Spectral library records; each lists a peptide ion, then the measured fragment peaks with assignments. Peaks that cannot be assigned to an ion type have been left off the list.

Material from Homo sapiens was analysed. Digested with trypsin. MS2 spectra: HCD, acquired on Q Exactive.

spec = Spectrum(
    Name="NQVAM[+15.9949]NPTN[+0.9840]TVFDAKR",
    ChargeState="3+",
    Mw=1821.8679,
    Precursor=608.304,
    mz=[120.082, 175.120, 226.084, 243.112, 325.153, 342.180, 374.253, 489.277, 566.295, 575.309, 575.806, 636.349, 735.428, 836.470, 951.498, 1052.550, 1149.593, 1263.634],
    y=[31, 100, 45, 67, 10, 21, 35, 21, 11, 22, 23, 51, 52, 34, 73, 23, 30, 11],
    assignment=["imm. F", "y1", "b2-NH3", "b2", "b3-NH3", "b3", "y3", "y4", "y10-H2O++", "y10++", "y10++ isotope", "y5", "y6", "y7", "y8", "y9", "y10", "y11"]
)
Estimated confidence: almost certain